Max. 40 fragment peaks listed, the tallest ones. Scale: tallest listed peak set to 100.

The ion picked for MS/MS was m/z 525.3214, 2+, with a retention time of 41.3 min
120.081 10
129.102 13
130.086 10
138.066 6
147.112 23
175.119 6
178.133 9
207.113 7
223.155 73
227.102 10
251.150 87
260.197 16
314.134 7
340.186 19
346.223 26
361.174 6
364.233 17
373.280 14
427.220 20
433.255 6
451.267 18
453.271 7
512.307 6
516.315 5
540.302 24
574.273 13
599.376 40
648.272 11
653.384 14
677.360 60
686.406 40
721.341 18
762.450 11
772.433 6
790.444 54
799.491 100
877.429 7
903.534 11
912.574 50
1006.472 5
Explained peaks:
- 147.112: y1
- 260.197: y2
- 373.280: y3
- 599.376: y5
- 686.406: y6
- 799.491: y7
- 912.574: y8
- 251.150: b2
- 364.233: b3
- 451.267: b4
- 677.360: b6
- 790.444: b7
- 903.534: b8
- 129.102: y1-H2O
- 130.086: y1-NH3
- 346.223: b3-H2O
- 433.255: b4-H2O
- 772.433: b7-H2O
- 223.155: a2
- 762.450: a7
- 516.315: parent-H2O^2
- 227.102: PE internal
- 314.134: SPE internal
- 340.186: PEL internal
- 427.220: ISPE internal
- 453.271: PELI internal
Rank 1: HLISPELIK
Posterior probability: 99%
Chemical formula: C49H84N12O13 | Mass error: +0.2 ppm | Share of listed intensity explained: 84% | Bonds covered: 7 of 8 | Taxon: Staphylococcus aureus | Neutral mass: 1048.628 Da

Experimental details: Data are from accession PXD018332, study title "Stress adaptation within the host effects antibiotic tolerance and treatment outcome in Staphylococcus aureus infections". The sample comes from Staphylococcus aureus. Sample conditions: extract: insoluble protein fraction, trypsin digest. Proteins were cut into peptides with trypsin. Instrument = Q Exactive.